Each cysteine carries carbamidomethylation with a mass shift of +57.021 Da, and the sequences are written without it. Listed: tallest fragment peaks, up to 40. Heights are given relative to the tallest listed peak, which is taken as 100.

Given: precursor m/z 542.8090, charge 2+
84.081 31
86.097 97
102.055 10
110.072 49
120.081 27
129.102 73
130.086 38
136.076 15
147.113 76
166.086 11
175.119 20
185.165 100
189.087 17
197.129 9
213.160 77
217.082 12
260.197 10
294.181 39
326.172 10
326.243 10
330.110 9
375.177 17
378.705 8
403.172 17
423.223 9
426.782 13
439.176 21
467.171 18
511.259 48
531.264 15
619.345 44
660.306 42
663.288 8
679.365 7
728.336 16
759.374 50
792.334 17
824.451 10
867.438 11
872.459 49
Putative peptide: LVIVENNQR (secure, 99%)
Modifications: none | Elemental formula: C46H81N15O15 | Monoisotopic mass: 1083.6037 Da | Precursor error: -0.2 ppm | Share of listed intensity explained: 41% | Backbone bonds with an ion: 5 of 8
Peak annotations: {"185.165": "a2", "86.097": "immonium L/I", "213.160": "b2", "759.374": "y6", "872.459": "y7", "660.306": "y5", "175.119": "y1", "531.264": "y4", "102.055": "immonium E", "326.243": "b3"}

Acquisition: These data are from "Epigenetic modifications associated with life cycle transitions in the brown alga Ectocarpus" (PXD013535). Derived from Ectocarpus siliculosus. Sample conditions: strain: Ec32; material: histones from isolated nuclei; extract: acid-extracted histones, SDS-PAGE gel band, protease digest. Enzyme used for proteolysis: trypsin. Instrument: Q Exactive HF-X, HCD.